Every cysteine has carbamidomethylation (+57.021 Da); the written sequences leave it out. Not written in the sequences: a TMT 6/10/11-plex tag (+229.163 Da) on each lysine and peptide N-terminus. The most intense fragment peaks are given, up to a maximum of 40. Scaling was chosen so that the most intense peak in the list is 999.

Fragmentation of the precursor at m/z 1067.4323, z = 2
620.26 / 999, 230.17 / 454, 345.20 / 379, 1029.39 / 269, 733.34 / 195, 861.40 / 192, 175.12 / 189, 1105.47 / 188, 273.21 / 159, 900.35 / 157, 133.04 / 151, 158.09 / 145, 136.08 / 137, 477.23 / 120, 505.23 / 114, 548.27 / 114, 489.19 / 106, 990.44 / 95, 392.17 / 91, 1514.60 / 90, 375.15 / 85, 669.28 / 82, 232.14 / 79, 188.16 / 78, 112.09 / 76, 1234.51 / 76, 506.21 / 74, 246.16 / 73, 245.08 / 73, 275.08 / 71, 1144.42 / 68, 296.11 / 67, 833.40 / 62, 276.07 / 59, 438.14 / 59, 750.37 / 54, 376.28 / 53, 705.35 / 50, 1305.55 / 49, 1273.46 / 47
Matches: {"DCDLQEDEACYNCGR": 0.99}
Modified residues: only the fixed ones
Calculated monoisotopic mass: 2132.8400 Da
Precursor error: +4.7 ppm
Share of listed intensity explained: 89%
Cleavages seen: 14 of 14
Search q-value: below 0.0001
Taxon: Mus musculus
Stretches of unproven order: none
Annotated peaks: 175.12 = y1 | 232.14 = y2 | 392.17 = y3 | 506.21 = y4 | 669.28 = y5 | 900.35 = y7 | 1029.39 = y8 | 1144.42 = y9 | 1273.46 = y10 | 1514.60 = y12 | 345.20 = b1 | 505.23 = b2 | 620.26 = b3 | 733.34 = b4 | 861.40 = b5 | 990.44 = b6 | 1105.47 = b7 | 1234.51 = b8 | 1305.55 = b9 | 158.09 = y1-NH3 | 375.15 = y3-NH3 | 489.19 = y4-NH3 | 477.23 = a2 | 705.35 = a4 | 833.40 = a5 | 245.08 = int(ED) | 275.08 = int(NC) | 276.07 = int(CD) | 438.14 = int(CYN) | 112.09 = immonium R-NH3 | 133.04 = immonium C(cam) | 136.08 = immonium Y | 230.17 = cleaved tag

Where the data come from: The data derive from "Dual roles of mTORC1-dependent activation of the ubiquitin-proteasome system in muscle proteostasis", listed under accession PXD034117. Source organism: Mus musculus. The enzyme used for digestion was trypsin. The mass spectrometer used for acquisition was Q Exactive HF.